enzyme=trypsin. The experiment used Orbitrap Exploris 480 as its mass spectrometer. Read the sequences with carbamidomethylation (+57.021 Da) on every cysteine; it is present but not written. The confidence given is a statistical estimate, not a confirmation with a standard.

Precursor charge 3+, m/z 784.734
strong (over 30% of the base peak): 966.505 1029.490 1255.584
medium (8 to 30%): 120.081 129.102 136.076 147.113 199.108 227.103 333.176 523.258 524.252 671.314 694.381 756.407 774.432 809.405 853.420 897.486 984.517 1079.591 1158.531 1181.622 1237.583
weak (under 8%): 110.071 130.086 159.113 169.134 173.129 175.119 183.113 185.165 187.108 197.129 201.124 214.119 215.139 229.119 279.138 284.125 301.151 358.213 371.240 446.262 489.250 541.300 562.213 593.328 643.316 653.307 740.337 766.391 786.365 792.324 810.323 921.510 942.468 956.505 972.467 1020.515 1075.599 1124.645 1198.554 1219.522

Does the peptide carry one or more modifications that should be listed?
No, none.

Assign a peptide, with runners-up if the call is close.
ASIHDFIISLPEGYDTFIGEK, 99%

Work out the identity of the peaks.
y11: 1255.584
b9-H2O: 966.505
y9: 1029.490
b6: 671.314
y10: 1158.531
imm F: 120.081
y6: 694.381
b9: 984.517
y3: 333.176
b5: 524.252
b8: 897.486
y1-H2O: 129.102
imm Y: 136.076
y7: 809.405
y11-H2O: 1237.583
y1: 147.113
b10-H2O: 1079.591
internal-PE: 227.103
internal-PE-CO: 199.108
internal-SI: 201.124
y4: 446.262
y8: 972.467
a6: 643.316
y5: 593.328
internal-PEG: 284.125
internal-PEGYD: 562.213
internal-SI-CO: 173.129
b7-H2O: 766.391
b6-H2O: 653.307
imm H: 110.071
internal-SI-H2O: 183.113
y1-NH3: 130.086

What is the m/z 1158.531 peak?
You are looking at y10 at m/z 1158.531, which corresponds to the last 10 residues (EGYDTFIGEK), charge 1+.

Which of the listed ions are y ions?
y1, y3, y4, y5, y6, y7, y8, y9, y10 and y11.

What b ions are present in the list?
b5, b6, b8 and b9.